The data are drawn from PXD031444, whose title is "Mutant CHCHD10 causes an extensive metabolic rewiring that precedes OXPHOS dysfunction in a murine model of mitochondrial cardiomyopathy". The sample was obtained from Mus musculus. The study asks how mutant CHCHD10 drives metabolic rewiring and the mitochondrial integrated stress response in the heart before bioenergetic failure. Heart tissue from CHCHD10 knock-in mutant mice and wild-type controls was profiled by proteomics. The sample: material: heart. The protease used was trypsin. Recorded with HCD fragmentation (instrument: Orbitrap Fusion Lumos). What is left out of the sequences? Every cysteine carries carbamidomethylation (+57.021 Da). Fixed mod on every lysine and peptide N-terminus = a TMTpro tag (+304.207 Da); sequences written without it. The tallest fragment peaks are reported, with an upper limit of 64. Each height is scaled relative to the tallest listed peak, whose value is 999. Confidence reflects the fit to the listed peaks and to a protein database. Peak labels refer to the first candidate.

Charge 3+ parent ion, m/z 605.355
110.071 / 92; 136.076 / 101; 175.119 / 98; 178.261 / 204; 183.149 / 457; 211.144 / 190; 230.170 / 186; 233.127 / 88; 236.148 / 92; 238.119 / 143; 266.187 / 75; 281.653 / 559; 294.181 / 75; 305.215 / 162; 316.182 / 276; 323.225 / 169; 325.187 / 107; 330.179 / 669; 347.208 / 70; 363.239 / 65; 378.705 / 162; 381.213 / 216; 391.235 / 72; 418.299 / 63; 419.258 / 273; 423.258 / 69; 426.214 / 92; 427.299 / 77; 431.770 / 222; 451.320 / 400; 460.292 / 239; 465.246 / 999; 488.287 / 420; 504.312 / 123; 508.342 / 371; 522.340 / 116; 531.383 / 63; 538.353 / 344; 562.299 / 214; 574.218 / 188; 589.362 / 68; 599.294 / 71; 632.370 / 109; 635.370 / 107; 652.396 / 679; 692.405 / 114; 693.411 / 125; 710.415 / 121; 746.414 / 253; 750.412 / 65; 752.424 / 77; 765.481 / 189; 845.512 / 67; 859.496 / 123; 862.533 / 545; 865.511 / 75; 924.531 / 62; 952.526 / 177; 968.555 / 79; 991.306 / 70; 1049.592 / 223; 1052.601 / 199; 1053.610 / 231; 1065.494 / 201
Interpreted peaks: 451.320: y1 +K; 538.353: y2 +S; 652.396: y3 +N; 765.481: y4 +L; 862.533: y5 +P; 431.770: y5²⁺; 465.246: b1 +C; 562.299: b2 +P; 952.526: b6; 635.370: y3-NH3; 845.512: y5-NH3; 423.258: y5-NH3²⁺; 924.531: a6; 294.181: int. PPV; 325.187: int. PLN; 391.235: int. PPPV; 488.287: int. PPPPV; 305.215: tag ion
Top hit: CPPPPVPLNSK, 0.99
Modified residues: only the fixed ones
Formula: C70[13C]14H138N16[15N]4O21S
Share of listed intensity explained: 39%
Precursor neutral mass: 1813.043 Da
Order taken from the database: P3-V6